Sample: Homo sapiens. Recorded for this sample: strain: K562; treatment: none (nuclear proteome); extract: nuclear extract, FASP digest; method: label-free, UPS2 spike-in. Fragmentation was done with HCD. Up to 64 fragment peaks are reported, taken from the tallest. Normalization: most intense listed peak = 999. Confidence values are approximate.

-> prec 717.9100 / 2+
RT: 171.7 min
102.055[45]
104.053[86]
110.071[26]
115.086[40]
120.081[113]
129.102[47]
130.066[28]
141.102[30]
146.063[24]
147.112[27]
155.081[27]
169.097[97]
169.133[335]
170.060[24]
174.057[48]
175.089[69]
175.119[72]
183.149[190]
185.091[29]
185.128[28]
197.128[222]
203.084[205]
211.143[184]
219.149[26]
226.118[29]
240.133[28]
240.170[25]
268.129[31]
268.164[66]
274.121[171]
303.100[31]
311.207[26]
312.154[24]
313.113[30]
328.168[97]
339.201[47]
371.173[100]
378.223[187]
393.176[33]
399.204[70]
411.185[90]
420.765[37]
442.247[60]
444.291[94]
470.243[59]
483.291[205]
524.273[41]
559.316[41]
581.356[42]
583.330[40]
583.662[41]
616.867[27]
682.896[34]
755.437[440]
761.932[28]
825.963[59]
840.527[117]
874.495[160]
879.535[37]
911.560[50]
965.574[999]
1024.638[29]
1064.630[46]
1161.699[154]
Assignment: MAAPVPLPVDVAVR
Confidence: 99%
Also possible: none found
Modifications: none
Chemical formula: C65H111N17O17S
Explained intensity: 71%
Cleavages seen: 8 of 13
Protein: Histone-lysine N-methyltransferase SETD2 (SETD2, Q9BYW2)
Location: 223-236
Protein's organism: Homo sapiens
Precursor neutral mass: 1433.805 Da
Residues whose order the peaks leave open: M1-A2, P6-L7, P8-V9, V11-V13
Assignments:
104.053  imm. M
141.102  int AP-CO
169.097  int AP
169.133  int PV-CO
175.089  a2
175.119  y1
183.149  int PL-CO
197.128  int PV
203.084  b2
211.143  int PL
240.133  int AAP
268.164  int APV
274.121  b3
312.154  int PVD
339.201  int AAPV
371.173  b4
378.223  y7++
442.247  a5
444.291  y4
470.243  b5
483.291  y9++
559.316  y5
581.356  y11++
616.867  y12++
755.437  y7
965.574  y9
1161.699  y11